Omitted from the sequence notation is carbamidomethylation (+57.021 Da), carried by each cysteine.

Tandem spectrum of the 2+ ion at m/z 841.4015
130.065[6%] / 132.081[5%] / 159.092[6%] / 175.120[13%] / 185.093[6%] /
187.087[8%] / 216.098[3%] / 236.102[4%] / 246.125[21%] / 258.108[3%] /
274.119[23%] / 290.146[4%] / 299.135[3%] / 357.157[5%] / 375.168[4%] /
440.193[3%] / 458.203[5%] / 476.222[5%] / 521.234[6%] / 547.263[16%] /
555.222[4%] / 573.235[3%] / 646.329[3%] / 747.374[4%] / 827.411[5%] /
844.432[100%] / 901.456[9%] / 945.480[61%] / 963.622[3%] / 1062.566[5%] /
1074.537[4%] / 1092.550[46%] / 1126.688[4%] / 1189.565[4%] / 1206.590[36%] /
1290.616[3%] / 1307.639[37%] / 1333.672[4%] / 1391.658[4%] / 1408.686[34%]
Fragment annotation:
y7: 844.432
y8: 945.480
y9: 1092.550
y11: 1307.639
b11: 1206.590
y12: 1408.686
b2: 274.119
a2: 246.125
y4: 547.263
y1: 175.120
imm(W): 159.092
b4-H2O: 458.203
b3-H2O: 357.157
y7-NH3: 827.411
y9-H2O: 1074.537
y6: 747.374
y12-NH3: 1391.658
y2: 290.146
b3: 375.168
b11-NH3: 1189.565
y11-NH3: 1290.616
y5: 646.329
TN internal: 216.098
b5-NH3: 573.235
Best candidate: SWTTNFTPTVAWDR (almost certain, 99%)
Modifications: none; Elemental formula: C77H108N20O23; Monoisotopic mass: 1680.7896 Da; Bond coverage: 11 of 13; Source protein: Serine/threonine-protein phosphatase PGAM5, mitochondrial (LOC113493482, A0A7E5VGB3); Protein's organism: Trichoplusia ni; Measured neutral mass: 1680.788 Da; Peptide ends: one end was not made by the enzyme

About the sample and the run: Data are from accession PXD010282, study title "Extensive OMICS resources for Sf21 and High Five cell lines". The study covers Spodoptera frugiperda and Trichoplusia ni. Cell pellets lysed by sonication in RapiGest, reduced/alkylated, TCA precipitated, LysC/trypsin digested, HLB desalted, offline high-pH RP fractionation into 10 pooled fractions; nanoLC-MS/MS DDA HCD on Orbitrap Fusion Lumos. Sample conditions: strain: High Five; material: cells; extract: tryptic peptides, high pH reversed-phase prefractionated; method: MaxQuant Andromeda peak list, HCD FTMS. For digestion, trypsin was used. Processing: isotope clusters collapsed and converted to charge 1; other peaks left as measured.